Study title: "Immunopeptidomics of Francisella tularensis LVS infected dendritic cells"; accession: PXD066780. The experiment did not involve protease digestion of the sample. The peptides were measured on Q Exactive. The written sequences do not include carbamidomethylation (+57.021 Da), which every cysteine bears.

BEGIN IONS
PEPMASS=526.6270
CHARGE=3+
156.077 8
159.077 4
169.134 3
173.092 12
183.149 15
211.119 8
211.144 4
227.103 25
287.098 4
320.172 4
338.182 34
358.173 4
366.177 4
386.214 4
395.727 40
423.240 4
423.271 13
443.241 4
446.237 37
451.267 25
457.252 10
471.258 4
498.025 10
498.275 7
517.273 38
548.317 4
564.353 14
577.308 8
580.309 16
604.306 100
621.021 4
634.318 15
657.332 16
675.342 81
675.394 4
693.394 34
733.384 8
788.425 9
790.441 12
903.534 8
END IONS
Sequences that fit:
  ISHLIEPLASAARAE - 99%
Elemental formula: C69H116N20O22; Error: +1.2 ppm; Intensity explained: 80%; Cleavages seen: 9 of 14; Protein match: Talin-1 (Tln1, P26039); Precursor neutral mass: 1576.859 Da; Residues the ladder does not order: I1-H3, A12-E15
Fragment ions: 446.237 is y4 | 517.273 is y5 | 604.306 is y6 | 675.342 is y7 | 788.425 is y8 | 443.241 is y9²⁺ | 338.182 is b3 | 451.267 is b4 | 564.353 is b5 | 693.394 is b6 | 790.441 is b7 | 395.727 is b7²⁺ | 903.534 is b8 | 358.173 is y3-NH3 | 657.332 is y7-H2O | 320.172 is b3-H2O | 423.271 is a4 | 159.077 is int. AS | 183.149 is int. PL-CO | 211.144 is int. PL | 227.103 is int. EP | 386.214 is int. SAAR